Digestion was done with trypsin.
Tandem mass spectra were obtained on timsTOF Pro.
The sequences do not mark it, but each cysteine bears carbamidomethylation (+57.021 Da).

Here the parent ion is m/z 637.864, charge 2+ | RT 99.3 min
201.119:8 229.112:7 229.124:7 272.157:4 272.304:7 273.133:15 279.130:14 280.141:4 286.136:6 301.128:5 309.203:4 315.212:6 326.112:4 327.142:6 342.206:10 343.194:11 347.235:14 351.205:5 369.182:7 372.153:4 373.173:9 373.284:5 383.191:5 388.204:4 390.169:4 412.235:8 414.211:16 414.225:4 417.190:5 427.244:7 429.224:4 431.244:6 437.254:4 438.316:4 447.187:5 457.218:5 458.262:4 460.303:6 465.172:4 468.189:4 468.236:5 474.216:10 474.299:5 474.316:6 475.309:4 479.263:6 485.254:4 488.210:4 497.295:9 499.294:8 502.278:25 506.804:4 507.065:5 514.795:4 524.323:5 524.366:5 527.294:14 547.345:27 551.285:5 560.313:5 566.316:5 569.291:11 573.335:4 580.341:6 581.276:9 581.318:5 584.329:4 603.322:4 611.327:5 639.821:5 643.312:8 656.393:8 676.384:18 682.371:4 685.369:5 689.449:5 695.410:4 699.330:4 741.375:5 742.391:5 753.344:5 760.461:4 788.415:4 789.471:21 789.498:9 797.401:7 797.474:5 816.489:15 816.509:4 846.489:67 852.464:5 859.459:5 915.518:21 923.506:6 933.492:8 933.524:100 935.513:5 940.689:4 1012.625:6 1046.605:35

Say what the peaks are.
347.235 y3 +SLK; 547.345 y5 +SL; 676.384 y6 +E; 789.471 y7 +L; 846.489 y8 +G; 933.524 y9 +S; 1046.605 y10 +L; 580.341 y11++ +L; 342.206 b3 +DLL; 915.518 y9-H2O; 458.262 y9-H2O++; 514.795 y10-H2O++; 468.236 b5-H2O; 797.401 b8-H2O

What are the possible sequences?
DLLSGLESLSLK (very strong)

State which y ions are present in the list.
y3, y5, y6, y7, y8, y9, y10 and y11.

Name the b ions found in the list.
b3.

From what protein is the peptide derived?
Eukaryotic translation initiation factor 4 gamma (tif471, Q10475), residues 773 to 784.

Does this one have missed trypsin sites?
There are none.